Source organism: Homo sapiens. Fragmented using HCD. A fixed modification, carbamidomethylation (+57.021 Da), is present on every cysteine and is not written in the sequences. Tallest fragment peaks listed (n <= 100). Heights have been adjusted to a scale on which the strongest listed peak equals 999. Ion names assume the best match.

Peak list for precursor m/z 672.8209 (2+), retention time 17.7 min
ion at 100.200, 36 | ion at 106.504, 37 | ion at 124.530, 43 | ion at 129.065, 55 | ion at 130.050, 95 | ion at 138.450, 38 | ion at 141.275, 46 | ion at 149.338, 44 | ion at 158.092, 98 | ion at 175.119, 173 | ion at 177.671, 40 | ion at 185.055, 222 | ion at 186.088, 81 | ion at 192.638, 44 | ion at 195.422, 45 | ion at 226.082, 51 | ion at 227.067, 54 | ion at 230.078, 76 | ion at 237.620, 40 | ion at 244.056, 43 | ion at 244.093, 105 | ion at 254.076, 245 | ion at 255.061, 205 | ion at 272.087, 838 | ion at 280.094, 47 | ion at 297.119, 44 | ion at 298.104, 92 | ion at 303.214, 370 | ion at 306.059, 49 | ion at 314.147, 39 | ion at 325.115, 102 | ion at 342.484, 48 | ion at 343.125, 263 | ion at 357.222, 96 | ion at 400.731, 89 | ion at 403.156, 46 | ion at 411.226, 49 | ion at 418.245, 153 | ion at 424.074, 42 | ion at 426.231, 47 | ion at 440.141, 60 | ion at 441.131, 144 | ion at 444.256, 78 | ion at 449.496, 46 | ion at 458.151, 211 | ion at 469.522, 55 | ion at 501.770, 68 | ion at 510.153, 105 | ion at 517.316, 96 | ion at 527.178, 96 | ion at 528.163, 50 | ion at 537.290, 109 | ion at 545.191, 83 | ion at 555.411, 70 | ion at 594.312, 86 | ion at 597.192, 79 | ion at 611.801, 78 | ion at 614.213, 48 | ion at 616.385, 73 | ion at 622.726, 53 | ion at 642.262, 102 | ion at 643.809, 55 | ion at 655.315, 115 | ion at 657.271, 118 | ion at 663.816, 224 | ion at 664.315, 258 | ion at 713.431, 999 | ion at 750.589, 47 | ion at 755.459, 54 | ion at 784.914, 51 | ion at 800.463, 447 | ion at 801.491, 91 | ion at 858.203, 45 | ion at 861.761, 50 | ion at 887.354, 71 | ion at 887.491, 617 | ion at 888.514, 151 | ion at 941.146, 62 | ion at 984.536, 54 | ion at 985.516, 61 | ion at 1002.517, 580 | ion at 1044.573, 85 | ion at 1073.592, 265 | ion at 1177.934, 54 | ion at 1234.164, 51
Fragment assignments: {"175.12": "y1", "303.21": "y2", "418.25": "y3", "517.32": "y4", "616.39": "y5", "713.43": "y6", "357.22": "y6++", "800.46": "y7", "400.73": "y7++", "887.49": "y8", "444.26": "y8++", "1002.52": "y9", "501.77": "y9++", "537.29": "y10++", "594.31": "y11++", "272.09": "b2", "343.13": "b3", "458.15": "b4", "545.19": "b5", "158.09": "y1-NH3", "254.08": "b2-H2O", "255.06": "b2-NH3", "325.12": "b3-H2O", "440.14": "b4-H2O", "441.13": "b4-NH3", "527.18": "b5-H2O", "528.16": "b5-NH3", "614.21": "b6-H2O", "130.05": "a1", "244.09": "a2", "663.82": "p-H2O++", "664.32": "p-NH3++", "186.09": "int(NA)", "411.23": "int(PVVD)"}
Top hit: [+42.0106]-DNADSSPVVDKR
P(correct): 99%
Modifications: acetylation on the N-terminus
Precursor error: -3.3 ppm
Intensity explained: 68%
Source protein: Kinectin (KTN1, Q86UP2)
Residues: 238-249
Taxon: Homo sapiens
Measured neutral mass: 1343.627 Da